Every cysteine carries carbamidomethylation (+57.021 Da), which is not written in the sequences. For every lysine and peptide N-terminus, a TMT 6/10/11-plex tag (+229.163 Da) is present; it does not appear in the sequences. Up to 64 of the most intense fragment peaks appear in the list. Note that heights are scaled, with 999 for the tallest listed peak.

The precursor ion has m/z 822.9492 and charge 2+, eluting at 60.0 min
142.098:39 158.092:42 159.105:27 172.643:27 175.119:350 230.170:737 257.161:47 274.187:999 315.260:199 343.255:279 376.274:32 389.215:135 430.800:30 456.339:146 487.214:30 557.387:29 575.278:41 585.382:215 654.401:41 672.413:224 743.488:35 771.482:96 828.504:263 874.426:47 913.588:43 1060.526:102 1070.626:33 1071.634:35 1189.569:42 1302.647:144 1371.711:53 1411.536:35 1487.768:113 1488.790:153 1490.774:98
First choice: ILESVGIEADDVR
Conf.: 99%
Modifications: only the fixed ones
Chemical formula: C68[13C]4H122N17[15N]O25
Backbone bonds with an ion: 10 of 12
From protein: Large ribosomal subunit protein P2 (rplp2b, A7E2K4)
Species: Danio rerio
Measured neutral mass: 1643.884 Da
Assigned peaks:
175.119	y1 +R
274.187	y2 +V
389.215	y3 +D
575.278	y5 +AD
874.426	y8 +GIE
1060.526	y10 +SV
1189.569	y11 +E
1302.647	y12 +L
343.255	b1 +I
456.339	b2 +L
585.382	b3 +E
672.413	b4 +S
771.482	b5 +V
828.504	b6 +G
1070.626	b8 +IE
1371.711	b11 +ADD
158.092	y1-NH3
257.161	y2-NH3
487.214	y4-NH3
654.401	b4-H2O
315.260	a1
557.387	a3
743.488	a5
230.170	intact tag
1071.634	b8 M+1

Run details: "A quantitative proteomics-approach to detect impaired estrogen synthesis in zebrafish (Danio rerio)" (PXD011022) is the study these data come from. Organism(s): Danio rerio. Conditions of this sample: material: testis; time: 21 days exposure. Enzymatic digestion was performed using trypsin. Run on Q Exactive.